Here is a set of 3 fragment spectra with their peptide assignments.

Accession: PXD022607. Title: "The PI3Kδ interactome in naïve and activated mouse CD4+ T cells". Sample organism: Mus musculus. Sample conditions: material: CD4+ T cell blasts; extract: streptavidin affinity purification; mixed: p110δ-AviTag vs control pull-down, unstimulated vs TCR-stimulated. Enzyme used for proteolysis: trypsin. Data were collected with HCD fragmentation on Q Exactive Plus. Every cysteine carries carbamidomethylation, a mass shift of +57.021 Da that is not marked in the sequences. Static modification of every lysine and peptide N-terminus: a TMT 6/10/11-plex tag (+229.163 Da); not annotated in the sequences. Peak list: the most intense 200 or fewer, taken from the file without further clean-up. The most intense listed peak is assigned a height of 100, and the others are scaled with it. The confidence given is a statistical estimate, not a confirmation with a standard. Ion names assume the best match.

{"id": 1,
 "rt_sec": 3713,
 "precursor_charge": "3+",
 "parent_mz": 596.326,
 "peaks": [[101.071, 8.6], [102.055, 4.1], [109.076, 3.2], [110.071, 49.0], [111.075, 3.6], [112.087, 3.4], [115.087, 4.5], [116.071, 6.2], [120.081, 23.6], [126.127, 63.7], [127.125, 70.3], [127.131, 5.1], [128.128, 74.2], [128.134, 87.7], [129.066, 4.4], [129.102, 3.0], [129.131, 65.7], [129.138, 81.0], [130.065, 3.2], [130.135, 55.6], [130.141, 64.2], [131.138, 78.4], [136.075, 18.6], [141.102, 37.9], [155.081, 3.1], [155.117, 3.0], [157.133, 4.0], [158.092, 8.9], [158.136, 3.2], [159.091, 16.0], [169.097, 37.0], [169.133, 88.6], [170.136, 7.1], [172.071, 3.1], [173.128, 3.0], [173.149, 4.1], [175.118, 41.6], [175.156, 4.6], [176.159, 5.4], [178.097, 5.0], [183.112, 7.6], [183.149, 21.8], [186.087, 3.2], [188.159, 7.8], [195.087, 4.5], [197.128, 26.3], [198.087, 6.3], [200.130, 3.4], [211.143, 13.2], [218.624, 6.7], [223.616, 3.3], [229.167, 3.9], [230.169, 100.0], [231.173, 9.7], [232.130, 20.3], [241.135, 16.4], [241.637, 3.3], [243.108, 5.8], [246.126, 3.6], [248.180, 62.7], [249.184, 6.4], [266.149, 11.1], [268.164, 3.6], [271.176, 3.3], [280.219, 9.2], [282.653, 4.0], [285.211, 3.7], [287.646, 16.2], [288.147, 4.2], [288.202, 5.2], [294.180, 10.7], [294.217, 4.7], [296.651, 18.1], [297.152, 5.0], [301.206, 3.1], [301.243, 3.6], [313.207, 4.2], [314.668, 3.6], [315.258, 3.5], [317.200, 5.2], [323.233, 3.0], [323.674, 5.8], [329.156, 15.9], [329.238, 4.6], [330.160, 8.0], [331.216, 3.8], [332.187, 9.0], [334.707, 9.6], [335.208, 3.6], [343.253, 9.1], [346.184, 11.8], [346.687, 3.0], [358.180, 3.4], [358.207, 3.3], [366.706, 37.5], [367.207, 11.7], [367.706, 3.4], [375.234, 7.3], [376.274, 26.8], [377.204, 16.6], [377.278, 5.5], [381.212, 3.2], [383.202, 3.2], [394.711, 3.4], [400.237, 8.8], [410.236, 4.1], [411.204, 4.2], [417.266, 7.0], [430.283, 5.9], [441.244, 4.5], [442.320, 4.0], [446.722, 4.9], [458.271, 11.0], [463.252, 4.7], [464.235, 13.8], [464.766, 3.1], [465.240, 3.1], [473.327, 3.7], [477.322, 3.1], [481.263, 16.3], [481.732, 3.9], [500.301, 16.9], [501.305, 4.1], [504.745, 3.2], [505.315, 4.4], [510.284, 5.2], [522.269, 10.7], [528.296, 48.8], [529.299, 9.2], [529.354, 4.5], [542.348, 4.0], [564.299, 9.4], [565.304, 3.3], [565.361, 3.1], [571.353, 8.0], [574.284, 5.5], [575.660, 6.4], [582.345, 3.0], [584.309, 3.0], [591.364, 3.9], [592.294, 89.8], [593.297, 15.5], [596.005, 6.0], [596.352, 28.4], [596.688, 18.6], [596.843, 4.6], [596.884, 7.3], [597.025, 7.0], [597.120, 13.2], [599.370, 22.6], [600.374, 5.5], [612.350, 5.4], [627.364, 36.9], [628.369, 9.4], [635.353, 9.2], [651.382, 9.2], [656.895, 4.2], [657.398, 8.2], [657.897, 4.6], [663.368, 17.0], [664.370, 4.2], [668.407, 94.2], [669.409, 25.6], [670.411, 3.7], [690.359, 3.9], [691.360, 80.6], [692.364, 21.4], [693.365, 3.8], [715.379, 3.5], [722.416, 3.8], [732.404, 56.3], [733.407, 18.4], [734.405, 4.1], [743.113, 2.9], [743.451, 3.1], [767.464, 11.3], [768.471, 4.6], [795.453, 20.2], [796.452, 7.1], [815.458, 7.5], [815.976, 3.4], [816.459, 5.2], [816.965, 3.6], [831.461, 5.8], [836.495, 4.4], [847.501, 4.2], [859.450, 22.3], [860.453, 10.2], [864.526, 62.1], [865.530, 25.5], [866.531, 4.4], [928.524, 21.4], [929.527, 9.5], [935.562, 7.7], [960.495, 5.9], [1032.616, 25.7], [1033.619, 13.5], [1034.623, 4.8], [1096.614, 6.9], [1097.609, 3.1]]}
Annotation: y1 at 175.118, y2 at 288.202, y3 at 375.234, y4 at 522.269, y5 at 635.353, y6 at 732.404, y6^2+ at 366.706, y8 at 928.524, y8^2+ at 464.766, y10 at 1096.614, b1 at 377.204, b2 at 464.235, b3 at 592.294, b4 at 691.360, b6 at 859.450, y1-17 at 158.092, y2-17 at 271.176, y3-17 at 358.207, y4-64 at 458.271, y5-64 at 571.353, y6-64 at 668.407, y6-17 at 715.379, y6-64^2+ at 334.707, y8-64 at 864.526, y9-64 at 935.562, y10-64 at 1032.616, b2-64 at 400.237, b3-64 at 528.296, b3-18 at 574.284, b4-64 at 627.364, b6-64 at 795.453, a3 at 564.299, a4 at 663.368, a6 at 831.461, int(PAP) at 266.149, int(VPA) at 268.164, int(PVP) at 294.180, int(PLM[+15.9949]) at 358.180, immonium Q at 101.071, immonium R-17 at 112.087, intact tag at 230.169, reporter at 126.127, reporter at 127.125, reporter at 127.131, reporter at 128.128, reporter at 128.134, reporter at 129.131, reporter at 129.138, reporter at 130.135, reporter at 130.141, reporter at 131.138, intact tag isotope at 231.173, y6-64^2+ isotope at 335.208, y6^2+ isotope at 367.207, y6^2+ 2nd isotope at 367.706, b2 isotope at 465.240, b3-64 isotope at 529.299, a3 isotope at 565.304, b3 isotope at 593.297, b4-64 isotope at 628.369, a4 isotope at 664.370, y6-64 isotope at 669.409, y6-64 2nd isotope at 670.411, b4 isotope at 692.364, b4 2nd isotope at 693.365, y6 isotope at 733.407, y6 2nd isotope at 734.405, b6-64 isotope at 796.452, b6 isotope at 860.453, y8-64 isotope at 865.530, y8-64 2nd isotope at 866.531, y8 isotope at 929.527, y10-64 isotope at 1033.619, y10-64 2nd isotope at 1034.623, y10 isotope at 1097.609
Assignment: M[+15.9949]SQVPAPVPLM[+15.9949]SLR [very high]

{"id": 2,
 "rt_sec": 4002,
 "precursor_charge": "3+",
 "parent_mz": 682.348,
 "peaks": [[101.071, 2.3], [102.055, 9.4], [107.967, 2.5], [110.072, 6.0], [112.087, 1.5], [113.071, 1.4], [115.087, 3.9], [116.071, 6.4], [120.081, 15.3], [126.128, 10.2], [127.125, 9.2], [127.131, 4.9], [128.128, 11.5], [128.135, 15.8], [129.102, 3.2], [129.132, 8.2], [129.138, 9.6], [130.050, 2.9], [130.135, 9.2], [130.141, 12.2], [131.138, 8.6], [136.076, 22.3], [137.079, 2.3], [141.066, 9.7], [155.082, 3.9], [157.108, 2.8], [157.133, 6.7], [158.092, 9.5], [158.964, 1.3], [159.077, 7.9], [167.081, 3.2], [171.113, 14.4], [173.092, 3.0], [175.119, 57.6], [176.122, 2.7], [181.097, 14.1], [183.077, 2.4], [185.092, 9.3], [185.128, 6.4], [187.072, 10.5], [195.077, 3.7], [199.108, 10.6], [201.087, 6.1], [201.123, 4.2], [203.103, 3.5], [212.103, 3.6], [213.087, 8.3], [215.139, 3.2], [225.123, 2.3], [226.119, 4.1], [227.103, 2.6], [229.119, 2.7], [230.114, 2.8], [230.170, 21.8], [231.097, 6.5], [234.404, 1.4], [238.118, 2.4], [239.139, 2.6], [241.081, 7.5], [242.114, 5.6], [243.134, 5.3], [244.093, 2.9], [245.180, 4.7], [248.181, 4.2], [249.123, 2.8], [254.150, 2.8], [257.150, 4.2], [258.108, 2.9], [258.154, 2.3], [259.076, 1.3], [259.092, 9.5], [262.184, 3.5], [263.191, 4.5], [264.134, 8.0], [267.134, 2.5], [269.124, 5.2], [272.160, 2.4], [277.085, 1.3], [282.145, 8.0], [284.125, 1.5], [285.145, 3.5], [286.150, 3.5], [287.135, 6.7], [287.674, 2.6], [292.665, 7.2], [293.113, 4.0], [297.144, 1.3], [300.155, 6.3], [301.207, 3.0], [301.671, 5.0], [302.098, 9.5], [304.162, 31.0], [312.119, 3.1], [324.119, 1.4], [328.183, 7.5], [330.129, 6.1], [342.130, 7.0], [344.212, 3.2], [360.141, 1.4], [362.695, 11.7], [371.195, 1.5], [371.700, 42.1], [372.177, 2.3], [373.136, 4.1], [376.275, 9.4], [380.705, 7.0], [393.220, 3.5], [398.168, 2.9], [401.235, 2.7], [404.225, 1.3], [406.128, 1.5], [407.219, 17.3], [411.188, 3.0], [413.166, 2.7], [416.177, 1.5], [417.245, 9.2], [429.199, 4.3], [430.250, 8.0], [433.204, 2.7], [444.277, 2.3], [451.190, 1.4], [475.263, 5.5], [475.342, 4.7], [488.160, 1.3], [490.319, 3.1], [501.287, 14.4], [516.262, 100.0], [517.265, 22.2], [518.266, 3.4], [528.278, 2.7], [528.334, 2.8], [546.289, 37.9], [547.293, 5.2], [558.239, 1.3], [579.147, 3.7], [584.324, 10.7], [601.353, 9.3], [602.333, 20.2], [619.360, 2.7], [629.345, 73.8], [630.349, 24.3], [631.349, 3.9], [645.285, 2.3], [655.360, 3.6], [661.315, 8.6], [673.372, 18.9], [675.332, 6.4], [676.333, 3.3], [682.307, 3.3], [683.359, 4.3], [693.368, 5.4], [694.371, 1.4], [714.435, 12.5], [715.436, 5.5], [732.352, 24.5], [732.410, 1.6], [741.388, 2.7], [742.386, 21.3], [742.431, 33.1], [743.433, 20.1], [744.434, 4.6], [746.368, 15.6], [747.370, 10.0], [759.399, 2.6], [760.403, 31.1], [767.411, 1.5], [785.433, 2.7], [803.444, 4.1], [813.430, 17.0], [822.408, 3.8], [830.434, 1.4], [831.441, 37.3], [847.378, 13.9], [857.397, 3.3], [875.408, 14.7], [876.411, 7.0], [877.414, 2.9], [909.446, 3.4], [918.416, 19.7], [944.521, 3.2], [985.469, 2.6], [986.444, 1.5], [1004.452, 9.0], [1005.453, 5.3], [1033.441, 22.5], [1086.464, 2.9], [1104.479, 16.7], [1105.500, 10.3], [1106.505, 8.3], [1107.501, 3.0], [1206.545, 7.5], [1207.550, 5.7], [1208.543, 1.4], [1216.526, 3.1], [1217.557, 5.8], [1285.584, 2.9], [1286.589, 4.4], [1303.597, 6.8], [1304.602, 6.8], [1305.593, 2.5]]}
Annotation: y1 at 175.119, y2 at 304.162, y3 at 417.245, y4 at 546.289, y5 at 675.332, y6 at 746.368, y7 at 875.408, y8 at 1004.452, y9 at 1105.500, y10 at 1206.545, y11 at 1303.597, b1 at 344.212, b2 at 401.235, b3 at 516.262, b4 at 629.345, b5 at 742.431, y1-18 at 157.108, y1-17 at 158.092, y2-18 at 286.150, y2-17 at 287.135, y4-18 at 528.278, y7-18 at 857.397, y7-18^2+ at 429.199, y8-18 at 986.444, y11-18 at 1285.584, a4 at 601.353, a5 at 714.435, int(PTT-18) at 282.145, int(PTT) at 300.155, int(EEA-18) at 312.119, int(EEA) at 330.129, int(TEE-18) at 342.130, int(TEE) at 360.141, int(EEL) at 372.177, int(PTTEE) at 558.239, immonium E at 102.055, immonium R-17 at 112.087, intact tag at 230.170, reporter at 126.128, reporter at 127.125, reporter at 127.131, reporter at 128.128, reporter at 128.135, reporter at 129.132, reporter at 129.138, reporter at 130.135, reporter at 130.141, reporter at 131.138, y1 isotope at 176.122, b3 isotope at 517.265, b3 2nd isotope at 518.266, y4 isotope at 547.293, b4 isotope at 630.349, b4 2nd isotope at 631.349, y5 isotope at 676.333, a5 isotope at 715.436, b5 isotope at 743.433, b5 2nd isotope at 744.434, y6 isotope at 747.370, y7 isotope at 876.411, y7 2nd isotope at 877.414, y8 isotope at 1005.453, y9 isotope at 1106.505, y9 2nd isotope at 1107.501, y10 isotope at 1207.550, y10 2nd isotope at 1208.543, y11-18 isotope at 1286.589, y11 isotope at 1304.602
Assignment: NGDLLPTTEEAEELER [high]

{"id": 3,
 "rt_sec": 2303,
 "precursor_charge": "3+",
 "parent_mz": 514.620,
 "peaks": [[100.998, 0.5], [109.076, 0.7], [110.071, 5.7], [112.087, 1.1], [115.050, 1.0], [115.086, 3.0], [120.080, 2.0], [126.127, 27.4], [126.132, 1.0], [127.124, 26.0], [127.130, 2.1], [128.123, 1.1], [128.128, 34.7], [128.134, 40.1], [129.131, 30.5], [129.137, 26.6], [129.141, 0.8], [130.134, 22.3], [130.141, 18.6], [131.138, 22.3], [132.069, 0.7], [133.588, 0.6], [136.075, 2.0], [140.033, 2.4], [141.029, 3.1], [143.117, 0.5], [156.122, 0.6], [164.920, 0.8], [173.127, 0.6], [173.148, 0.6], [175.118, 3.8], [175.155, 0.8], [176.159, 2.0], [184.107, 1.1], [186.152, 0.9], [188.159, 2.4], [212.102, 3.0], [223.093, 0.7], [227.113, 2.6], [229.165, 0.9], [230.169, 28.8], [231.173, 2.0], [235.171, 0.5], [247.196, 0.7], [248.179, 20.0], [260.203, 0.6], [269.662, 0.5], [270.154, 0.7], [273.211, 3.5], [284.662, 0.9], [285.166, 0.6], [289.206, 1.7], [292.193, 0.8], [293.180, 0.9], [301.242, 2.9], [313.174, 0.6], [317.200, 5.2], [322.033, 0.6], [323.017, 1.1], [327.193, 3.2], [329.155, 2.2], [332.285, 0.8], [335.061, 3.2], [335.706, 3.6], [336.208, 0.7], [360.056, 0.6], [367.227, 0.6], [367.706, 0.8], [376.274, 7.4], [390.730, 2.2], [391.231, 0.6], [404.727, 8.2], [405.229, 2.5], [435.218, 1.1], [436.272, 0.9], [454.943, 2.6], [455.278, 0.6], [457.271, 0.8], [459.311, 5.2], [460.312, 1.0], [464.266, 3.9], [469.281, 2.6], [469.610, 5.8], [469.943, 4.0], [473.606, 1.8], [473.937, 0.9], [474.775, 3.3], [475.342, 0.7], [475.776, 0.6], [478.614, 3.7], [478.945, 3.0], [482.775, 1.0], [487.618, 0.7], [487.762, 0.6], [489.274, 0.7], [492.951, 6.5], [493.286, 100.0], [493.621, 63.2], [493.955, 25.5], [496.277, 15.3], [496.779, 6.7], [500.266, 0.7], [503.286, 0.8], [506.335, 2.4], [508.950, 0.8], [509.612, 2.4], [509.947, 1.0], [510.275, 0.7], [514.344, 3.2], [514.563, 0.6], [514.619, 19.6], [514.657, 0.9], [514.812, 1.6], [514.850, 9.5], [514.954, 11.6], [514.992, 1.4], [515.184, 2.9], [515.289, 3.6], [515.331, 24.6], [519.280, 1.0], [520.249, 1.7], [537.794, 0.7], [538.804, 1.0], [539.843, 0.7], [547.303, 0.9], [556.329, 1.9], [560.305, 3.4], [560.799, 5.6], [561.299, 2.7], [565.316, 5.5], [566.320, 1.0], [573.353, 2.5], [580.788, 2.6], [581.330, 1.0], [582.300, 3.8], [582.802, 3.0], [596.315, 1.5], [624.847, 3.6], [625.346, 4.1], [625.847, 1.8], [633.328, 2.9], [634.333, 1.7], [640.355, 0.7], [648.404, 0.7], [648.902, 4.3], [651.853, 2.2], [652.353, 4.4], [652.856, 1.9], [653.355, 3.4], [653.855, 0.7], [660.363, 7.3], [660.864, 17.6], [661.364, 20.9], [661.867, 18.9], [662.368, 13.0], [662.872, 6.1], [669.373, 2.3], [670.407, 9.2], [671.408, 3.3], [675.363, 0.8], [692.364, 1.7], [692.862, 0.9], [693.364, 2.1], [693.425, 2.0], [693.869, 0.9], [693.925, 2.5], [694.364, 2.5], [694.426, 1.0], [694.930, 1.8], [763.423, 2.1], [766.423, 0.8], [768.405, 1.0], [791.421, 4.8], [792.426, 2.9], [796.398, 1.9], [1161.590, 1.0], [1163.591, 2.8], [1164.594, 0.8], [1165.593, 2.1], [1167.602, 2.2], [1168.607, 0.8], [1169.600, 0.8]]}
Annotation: y1 at 376.274, y4^2+ at 367.706, y6^2+ at 489.274, b1 at 317.200, b2 at 464.266, b3 at 565.316, b4 at 652.353, b5^2+ at 404.727, y2-64 at 459.311, y3-64 at 573.353, y4-64 at 670.407, y4-64^2+ at 335.706, y6-64^2+ at 457.271, b3-18 at 547.303, b5-17 at 791.421, a1 at 289.206, a2 at 436.272, parent-64^3+ at 493.286, parent^3+ at 514.619, immonium R-17 at 112.087, immonium F at 120.080, intact tag at 230.169, reporter at 126.127, reporter at 126.132, reporter at 127.124, reporter at 127.130, reporter at 128.123, reporter at 128.128, reporter at 128.134, reporter at 129.131, reporter at 129.137, reporter at 129.141, reporter at 130.134, reporter at 130.141, reporter at 131.138, intact tag isotope at 231.173, y4-64^2+ isotope at 336.208, b5^2+ isotope at 405.229, y2-64 isotope at 460.312, parent-64^3+ isotope at 493.621, parent-64^3+ 2nd isotope at 493.955, b3 isotope at 566.320, b4 isotope at 653.355, y4-64 isotope at 671.408, b5-17 isotope at 792.426
Assignment: SFTSRPNM[+15.9949]K [high]